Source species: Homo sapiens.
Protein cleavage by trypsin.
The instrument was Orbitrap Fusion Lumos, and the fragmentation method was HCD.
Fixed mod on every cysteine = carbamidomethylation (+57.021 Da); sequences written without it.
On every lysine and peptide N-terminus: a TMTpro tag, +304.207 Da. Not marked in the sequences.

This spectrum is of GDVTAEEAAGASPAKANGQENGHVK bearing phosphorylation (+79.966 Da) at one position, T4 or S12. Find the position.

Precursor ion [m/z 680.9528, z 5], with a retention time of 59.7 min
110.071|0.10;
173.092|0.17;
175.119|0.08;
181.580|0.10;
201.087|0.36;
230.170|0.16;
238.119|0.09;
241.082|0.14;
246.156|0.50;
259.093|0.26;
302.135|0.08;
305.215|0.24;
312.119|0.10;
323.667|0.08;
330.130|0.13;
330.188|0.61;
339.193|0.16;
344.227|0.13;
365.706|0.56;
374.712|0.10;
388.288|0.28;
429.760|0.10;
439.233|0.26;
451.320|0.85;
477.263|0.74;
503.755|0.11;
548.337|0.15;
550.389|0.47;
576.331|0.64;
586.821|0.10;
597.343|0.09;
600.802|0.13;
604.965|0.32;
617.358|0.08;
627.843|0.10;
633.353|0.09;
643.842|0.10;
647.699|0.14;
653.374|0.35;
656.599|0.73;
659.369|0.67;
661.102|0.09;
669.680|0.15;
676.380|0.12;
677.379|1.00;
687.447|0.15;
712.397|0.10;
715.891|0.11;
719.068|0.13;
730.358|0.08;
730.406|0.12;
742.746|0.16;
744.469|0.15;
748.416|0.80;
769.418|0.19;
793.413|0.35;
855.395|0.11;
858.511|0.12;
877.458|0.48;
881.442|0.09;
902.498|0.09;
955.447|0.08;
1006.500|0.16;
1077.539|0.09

Ion(s) b(4) at 677.379, b(5) at 748.416 and b(6) at 877.458: match for S12, no match for T4. The residue carrying it is S12: GDVTAEEAAGAS(+79.97)PAKANGQENGHVK.

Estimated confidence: 99%
Peaks accounted for:
  677.379 b(4)
  451.320 y(1)
  748.416 b(5)
  477.263 b(2)
  659.369 b(4)-H2O
  576.331 b(3)
  877.458 b(6)
  550.389 y(2)
  201.087 int. AE
  653.374 y(13)+++
  259.093 int. EE
  305.215 cleaved tag
  173.092 int. TA
  1006.500 b(7)
  548.337 a(3)
  744.469 y(4)
  687.447 y(3)
  241.082 int. EE-H2O
  330.130 int. AEE
  344.227 y(3)++
  858.511 y(5)
  730.406 b(5)-H2O
  643.842 y(9)++
  429.760 y(5)++
  110.071 H immonium
  312.119 int. AEE-H2O
  586.821 y(8)++
  597.343 y(11)+++
  1077.539 b(8)
  302.135 int. TAE